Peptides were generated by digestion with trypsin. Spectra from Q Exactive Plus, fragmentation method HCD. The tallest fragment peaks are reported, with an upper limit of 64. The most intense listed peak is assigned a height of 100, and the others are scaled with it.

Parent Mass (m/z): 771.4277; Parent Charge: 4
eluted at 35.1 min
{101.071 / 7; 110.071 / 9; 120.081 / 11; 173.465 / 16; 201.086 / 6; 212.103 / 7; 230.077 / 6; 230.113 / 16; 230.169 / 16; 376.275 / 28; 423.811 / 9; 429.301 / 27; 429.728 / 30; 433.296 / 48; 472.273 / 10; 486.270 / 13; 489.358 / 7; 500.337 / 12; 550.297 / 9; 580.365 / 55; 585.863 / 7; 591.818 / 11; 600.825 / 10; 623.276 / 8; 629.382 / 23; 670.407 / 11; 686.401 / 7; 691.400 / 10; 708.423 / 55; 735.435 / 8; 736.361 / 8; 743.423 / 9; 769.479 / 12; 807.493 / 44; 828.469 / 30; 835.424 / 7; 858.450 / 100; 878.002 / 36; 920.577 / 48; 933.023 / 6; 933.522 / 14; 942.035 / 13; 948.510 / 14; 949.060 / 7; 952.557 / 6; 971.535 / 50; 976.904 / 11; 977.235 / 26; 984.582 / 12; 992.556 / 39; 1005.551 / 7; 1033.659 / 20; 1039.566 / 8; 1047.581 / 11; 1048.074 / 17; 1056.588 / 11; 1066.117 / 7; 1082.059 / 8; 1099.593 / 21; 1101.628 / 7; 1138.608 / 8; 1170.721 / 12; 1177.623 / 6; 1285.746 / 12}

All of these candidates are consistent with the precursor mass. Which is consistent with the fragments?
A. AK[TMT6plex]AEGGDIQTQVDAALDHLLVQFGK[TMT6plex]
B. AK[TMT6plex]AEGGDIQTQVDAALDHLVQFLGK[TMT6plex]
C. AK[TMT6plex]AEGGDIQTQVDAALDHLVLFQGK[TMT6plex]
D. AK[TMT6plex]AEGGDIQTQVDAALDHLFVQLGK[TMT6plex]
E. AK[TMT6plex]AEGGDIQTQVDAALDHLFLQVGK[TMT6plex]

Option A.

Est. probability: 95%
Annotated peaks:
b7: 858.450
y4: 708.423
y3: 580.365
b8: 971.535
y6: 920.577
y2: 433.296
y5: 807.493
y16++: 992.556
y14++: 878.002
y13++: 828.469
b7++: 429.728
y1: 376.275
b2: 429.301
b4: 629.382
b9: 1099.593
y7: 1033.659
y17-NH3++: 1048.074
intact tag: 230.169
int. QT: 230.113
y15-NH3++: 933.522
b8++: 486.270
y15++: 942.035
y8: 1170.721
b3: 500.337
y9: 1285.746
F immonium: 120.081
y17++: 1056.588
y17-H2O++: 1047.581
b10-H2O++: 591.818
y4-NH3: 691.400
b10++: 600.825
b6: 743.423
b9++: 550.297
H immonium: 110.071
y11++: 735.435
b19++: 1082.059
b20++: 1138.608
y8++: 585.863
Q immonium: 101.071
b5: 686.401
int. QT-H2O: 212.103
int. GGD: 230.077
int. AE: 201.086
y15-H2O++: 933.023